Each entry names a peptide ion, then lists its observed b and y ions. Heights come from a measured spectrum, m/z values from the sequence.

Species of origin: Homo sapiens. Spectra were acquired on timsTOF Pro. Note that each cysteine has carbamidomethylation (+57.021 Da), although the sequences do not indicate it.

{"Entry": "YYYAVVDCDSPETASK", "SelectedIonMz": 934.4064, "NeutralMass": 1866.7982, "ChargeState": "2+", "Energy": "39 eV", "mz": [490.1973, 874.3981, 759.3712, 327.1339, 834.3840, 660.3028, 1208.5100, 561.2344, 632.3250, 1307.5784, 719.3570, 1109.4415, 994.4146], "h": [100, 90, 83, 80, 74, 68, 66, 63, 59, 40, 36, 28, 27], "ion": ["b3", "b7", "b6", "b2", "y8", "b5", "y11", "b4", "y6", "y12", "y7", "y10", "y9"]}

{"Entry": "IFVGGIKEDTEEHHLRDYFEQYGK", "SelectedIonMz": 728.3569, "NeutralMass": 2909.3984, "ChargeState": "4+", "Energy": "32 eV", "mz": [728.3544, 728.3594, 934.4305, 261.1598, 1033.9637, 1162.5326, 659.8299, 480.2635, 587.3552, 853.4308, 204.1343, 417.2496, 796.8839, 844.4927, 861.4052, 796.8888, 495.2562, 624.2988, 988.9949, 367.1976, 959.5197, 1098.4851, 976.4503, 659.8250, 360.2282, 603.2829, 1276.0961, 925.9265, 474.2711, 771.3672, 1189.6100, 1049.4574, 1205.5586, 715.4501, 1247.5853], "h": [100, 51, 50, 14, 14, 14, 12, 11, 11, 10, 9, 9, 9, 9, 9, 8, 8, 8, 7, 7, 7, 7, 7, 6, 6, 5, 5, 5, 4, 4, 4, 3, 1, 1, 1], "ion": ["y11++", "b13++", "y7", "b2", "y16++", "y18++", "b12++", "b9++", "b6", "b15++", "y2", "b4", "y12++", "b8", "y13++", "b14++", "y4", "y5", "b17++", "y3", "b9", "y17++", "y15++", "y10++", "b3", "y9++", "y21++", "y14++", "b5", "y6", "b11", "y8", "y9", "b7", "y20++"]}

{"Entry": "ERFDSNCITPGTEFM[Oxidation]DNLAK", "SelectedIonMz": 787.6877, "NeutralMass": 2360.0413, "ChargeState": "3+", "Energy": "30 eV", "mz": [619.7897, 610.7719, 511.7216, 571.2634, 1123.4836, 1022.4360, 455.1796, 749.3213, 909.3519, 983.4503, 1084.4979, 1038.4561, 1141.5194, 1238.5721], "h": [100, 84, 64, 63, 63, 61, 61, 59, 52, 44, 39, 36, 35, 30], "ion": ["y11++", "b10++", "b8++", "y10++", "b9", "b8", "b7++", "b6", "b7", "y8", "y9", "y18++", "y10", "y11"]}

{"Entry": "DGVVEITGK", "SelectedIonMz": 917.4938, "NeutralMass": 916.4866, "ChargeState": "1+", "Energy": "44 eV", "mz": [714.3668, 305.1819, 418.2660, 613.3192, 500.2351, 646.3770, 272.1241], "h": [100, 74, 70, 55, 43, 40, 8], "ion": ["b7", "y3", "y4", "b6", "b5", "y6", "b3"]}